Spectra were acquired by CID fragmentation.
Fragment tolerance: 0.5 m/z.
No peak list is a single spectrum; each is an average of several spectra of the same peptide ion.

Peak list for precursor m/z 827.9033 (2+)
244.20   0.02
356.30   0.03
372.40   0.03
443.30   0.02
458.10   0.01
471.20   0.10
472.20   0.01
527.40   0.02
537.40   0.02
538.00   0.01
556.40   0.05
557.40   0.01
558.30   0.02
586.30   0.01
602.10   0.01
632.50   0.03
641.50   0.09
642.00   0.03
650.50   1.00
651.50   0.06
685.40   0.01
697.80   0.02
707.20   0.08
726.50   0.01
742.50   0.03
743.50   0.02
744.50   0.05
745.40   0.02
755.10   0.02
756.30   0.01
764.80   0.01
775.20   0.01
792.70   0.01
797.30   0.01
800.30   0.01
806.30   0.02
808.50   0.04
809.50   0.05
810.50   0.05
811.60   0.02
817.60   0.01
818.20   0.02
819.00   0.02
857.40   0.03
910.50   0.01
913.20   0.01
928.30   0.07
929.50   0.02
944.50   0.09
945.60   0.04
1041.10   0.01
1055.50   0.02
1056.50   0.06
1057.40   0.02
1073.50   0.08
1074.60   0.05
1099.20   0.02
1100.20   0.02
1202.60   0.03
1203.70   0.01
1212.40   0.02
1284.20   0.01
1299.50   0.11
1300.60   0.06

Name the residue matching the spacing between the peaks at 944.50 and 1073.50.
A gap of 129.00 fits glutamate (E), residue mass 129.04.

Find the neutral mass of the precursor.
Computed: 1653.792 Da. Method: (m/z − 1.00728) × 2.

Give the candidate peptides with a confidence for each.
C(pyrocam)VLPEEDSGELAKPK (secure, 99%)

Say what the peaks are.
y12^2: 650.50
y12: 1299.50
y12-H2O^2: 641.50
y9: 944.50
y10: 1073.50
y13^2: 707.20
y12 iso1: 1300.60
y10-NH3: 1056.50
y5: 556.40
y10 iso1: 1074.60
y9 iso1: 945.60
b7-H2O: 808.50
b3: 356.30
y7: 742.50
y3: 372.40
y11: 1202.60
y2: 244.20
y10-NH3 iso1: 1057.40
y5 iso1: 557.40
y11 iso1: 1203.70

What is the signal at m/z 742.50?
That peak, m/z 742.50, is y7: the last 7 residues (GELAKPK), charge 1+.

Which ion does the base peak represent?
Assignment for m/z 650.50: y12^2, i.e. the last 12 residues (PEEDSGELAKPK), charge 2+.